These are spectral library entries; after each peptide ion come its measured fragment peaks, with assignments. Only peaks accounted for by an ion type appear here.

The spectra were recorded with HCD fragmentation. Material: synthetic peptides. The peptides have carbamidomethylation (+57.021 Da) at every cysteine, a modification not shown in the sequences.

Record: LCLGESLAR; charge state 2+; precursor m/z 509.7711
(112.087 1) "imm. R-17"
(133.043 7) "imm. C(cam)"
(143.119 1) "internal LG-28"
(171.113 2) "internal LG"
(175.119 15) "y1"
(183.113 4) "internal SL-18"
(187.071 2) "internal GE"
(201.124 1) "internal SL"
(229.130 5) "y2-17"
(246.127 41) "a2"
(246.155 4) "y2"
(272.161 2) "internal SLA"
(274.123 37) "b2"
(300.155 2) "internal LGE"
(331.143 3) "internal CLG"
(342.215 3) "y3-17"
(359.241 3) "y3"
(387.187 3) "internal LGES"
(429.245 2) "y4-17"
(444.224 3) "b4"
(446.272 25) "y4"
(453.228 1) "y8^2"
(557.305 2) "y5-18"
(575.315 9) "y5"
(614.326 3) "y6-18"
(615.312 4) "y6-17"
(632.336 94) "y6"
(727.411 3) "y7-18"
(728.399 4) "y7-17"
(745.420 100) "y7"
(888.427 2) "y8-17"
(905.451 22) "y8"
How sure: 99%

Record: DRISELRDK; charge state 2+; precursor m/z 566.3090
(112.087 6) "imm. R-17"
(129.102 29) "y1-18"
(130.086 8) "y1-17"
(147.113 14) "y1"
(189.087 9) "internal SE-28"
(217.082 6) "internal SE"
(255.109 59) "b2-17"
(262.143 11) "y2"
(272.136 21) "b2"
(368.195 6) "b3-17"
(385.221 7) "b3"
(421.745 7) "y7-18^2"
(435.743 43) "b7^2"
(472.252 8) "b4"
(486.269 8) "internal RISE"
(493.257 69) "b8^2"
(500.283 42) "y8-17^2"
(508.796 100) "y8^2"
(514.296 6) "y4-17"
(531.323 42) "y4"
(557.303 39) "precursor-18^2"
(557.797 96) "precursor-17^2"
(573.300 13) "a5"
(601.295 55) "b5"
(660.362 7) "y5"
(714.386 18) "b6"
(730.372 8) "y6-17"
(747.401 31) "y6"
(842.468 7) "y7-18"
(860.482 28) "y7"
(968.475 7) "b8-17"
How sure: 99%